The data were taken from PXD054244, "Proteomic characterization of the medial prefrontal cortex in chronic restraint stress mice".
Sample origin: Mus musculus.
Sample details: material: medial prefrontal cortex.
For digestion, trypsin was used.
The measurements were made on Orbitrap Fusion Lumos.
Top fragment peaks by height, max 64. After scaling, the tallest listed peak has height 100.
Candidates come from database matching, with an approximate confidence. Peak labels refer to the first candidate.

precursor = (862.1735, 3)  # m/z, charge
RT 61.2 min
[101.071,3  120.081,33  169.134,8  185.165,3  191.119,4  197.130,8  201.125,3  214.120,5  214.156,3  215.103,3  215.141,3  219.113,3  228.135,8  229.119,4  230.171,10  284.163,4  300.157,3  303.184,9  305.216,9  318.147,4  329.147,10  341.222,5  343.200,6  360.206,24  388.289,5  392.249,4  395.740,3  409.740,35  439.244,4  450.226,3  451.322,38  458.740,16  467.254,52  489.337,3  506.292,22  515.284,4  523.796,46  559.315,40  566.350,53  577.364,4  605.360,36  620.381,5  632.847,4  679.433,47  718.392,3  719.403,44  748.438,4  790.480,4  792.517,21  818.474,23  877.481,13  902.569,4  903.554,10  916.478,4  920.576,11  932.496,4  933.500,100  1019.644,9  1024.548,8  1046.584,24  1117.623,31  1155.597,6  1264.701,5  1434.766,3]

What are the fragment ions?
101.071 (imm Q), 120.081 (imm F), 191.119 (int(AF-28)), 197.130 (int(TL-18)), 201.125 (int(DL-28)), 214.120 (int(NV)), 215.103 (int(VD)), 215.141 (int(TL)), 219.113 (int(AF)), 228.135 (int(VQ)), 229.119 (int(DL)), 300.157 (int(DLA)), 305.216 (tag ion), 329.147 (int(NVD)), 341.222 (int(LVQ)), 392.249 (b1), 451.322 (y1), 506.292 (b2), 566.350 (y2), 577.364 (a3), 605.360 (b3), 679.433 (y3), 719.403 (b4), 790.480 (a5), 792.517 (y4), 818.474 (b5), 902.569 (y5-18), 903.554 (y5-17), 916.478 (b6-17), 920.576 (y5), 933.500 (b6), 1019.644 (y6), 1046.584 (b7), 1117.623 (b8), 1264.701 (b9), 1434.766 (b11-18)

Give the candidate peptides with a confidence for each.
[TMTpro]-SNVNVDLAFSTLVQLIDK[TMTpro] - confident, 99%

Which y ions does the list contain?
y1, y2, y3, y4, y5 and y6.

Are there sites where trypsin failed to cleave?
None were missed.